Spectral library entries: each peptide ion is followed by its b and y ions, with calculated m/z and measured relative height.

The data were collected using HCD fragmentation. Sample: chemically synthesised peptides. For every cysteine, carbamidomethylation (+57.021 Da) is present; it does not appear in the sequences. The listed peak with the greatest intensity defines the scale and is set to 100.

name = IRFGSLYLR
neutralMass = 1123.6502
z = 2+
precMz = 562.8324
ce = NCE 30
#m/z	RelativeIntensity %	label
175.119	100	y1
270.192	22	b2
288.203	7	y2
337.703	5	b6++
451.266	10	y3
506.290	19	y8++
674.398	24	b6
708.404	24	y6
837.462	56	b7
855.472	98	y7
950.546	49	b8
$$$$

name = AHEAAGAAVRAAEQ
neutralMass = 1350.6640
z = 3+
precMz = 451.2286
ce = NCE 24
#m/z	RelativeIntensity %	label
147.076	78	y1
209.103	39	b2
269.124	2	b6++
276.119	7	y2
304.643	10	b7++
337.185	2	y6++
338.146	21	b3
340.162	5	b8++
347.156	1	y3
372.704	4	y7++
409.183	12	b4
418.193	3	y4
467.746	16	b10++
480.220	15	b5
503.265	21	b11++
537.242	26	b6
538.783	52	b12++
574.294	15	y5
603.305	100	b13++
608.279	34	b7
673.363	14	y6
679.316	15	b8
744.400	8	y7
$$$$

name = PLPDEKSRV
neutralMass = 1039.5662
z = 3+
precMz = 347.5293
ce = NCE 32
#m/z	RelativeIntensity %	label
118.086	3	y1
211.144	32	b2
245.161	7	y4++
274.187	9	y2
309.682	5	y5++
361.219	100	y3
367.196	14	y6++
415.722	70	y7++
423.224	4	b4
489.314	40	y4
618.357	57	y5
733.384	92	y6
830.437	18	y7
$$$$

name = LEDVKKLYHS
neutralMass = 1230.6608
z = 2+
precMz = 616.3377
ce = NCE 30
#m/z	RelativeIntensity %	label
106.050	7	y1
243.109	31	y2
243.134	34	b2
358.161	49	b3
406.172	10	y3
437.761	14	y7++
457.229	8	b4
495.274	42	y8++
519.256	15	y4
559.796	30	y9++
563.816	100	b9++
647.351	28	y5
713.419	6	b6
775.446	36	y6
826.503	5	b7
874.515	13	y7
989.541	61	y8
$$$$

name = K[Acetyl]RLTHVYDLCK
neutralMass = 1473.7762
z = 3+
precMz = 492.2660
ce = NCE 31
#m/z	RelativeIntensity %	label
147.113	13	y1
307.143	31	y2
327.214	3	b2
339.706	81	b5++
389.240	30	b6++
420.228	23	y3
440.298	4	b3
467.726	7	y7++
470.772	8	b7++
528.285	100	b8++
535.254	20	y4
541.346	37	b4
584.827	9	b9++
664.843	4	b10++
678.405	62	b5
698.318	65	y5
777.473	8	b6
797.386	29	y6
940.536	1	b7
1055.563	5	b8
1168.647	1	b9
$$$$

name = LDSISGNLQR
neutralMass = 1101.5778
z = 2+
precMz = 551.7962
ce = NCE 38
#m/z	RelativeIntensity %	label
175.119	13	y1
229.118	35	b2
303.178	5	y2
316.150	18	b3
416.262	4	y3
530.305	4	y4
587.326	24	y5
674.358	100	y6
787.442	14	y7
874.474	37	y8
989.501	18	y9
$$$$